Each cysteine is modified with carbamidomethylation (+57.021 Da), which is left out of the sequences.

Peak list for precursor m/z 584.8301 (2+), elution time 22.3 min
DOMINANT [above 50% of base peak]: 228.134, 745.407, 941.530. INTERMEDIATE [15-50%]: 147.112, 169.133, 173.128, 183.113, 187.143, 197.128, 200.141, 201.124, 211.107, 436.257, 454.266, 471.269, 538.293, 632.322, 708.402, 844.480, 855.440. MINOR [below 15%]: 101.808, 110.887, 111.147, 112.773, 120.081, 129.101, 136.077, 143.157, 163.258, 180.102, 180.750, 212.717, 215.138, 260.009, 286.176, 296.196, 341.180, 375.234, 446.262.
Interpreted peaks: 129.101: y(1)-18; 147.112: y(1); 169.133: int PV-28; 197.128: int PV; 200.141: a(2); 211.107: b(2)-17; 228.134: b(2); 446.262: y(4); 471.269: y(9)^2; 632.322: y(6); 745.407: y(7); 844.480: y(8); 941.530: y(9)
Top candidate: INPVLADALDK [very high]
Mods: none
Elemental formula: C52H89N13O17
Monoisotopic mass: 1167.6499 Da
Bond coverage: 6 of 10
Order taken from the database: I1-N2, A6-D7, A8-D10

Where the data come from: Digestion of the proteins employed trypsin. Recorded on Orbitrap Fusion Lumos.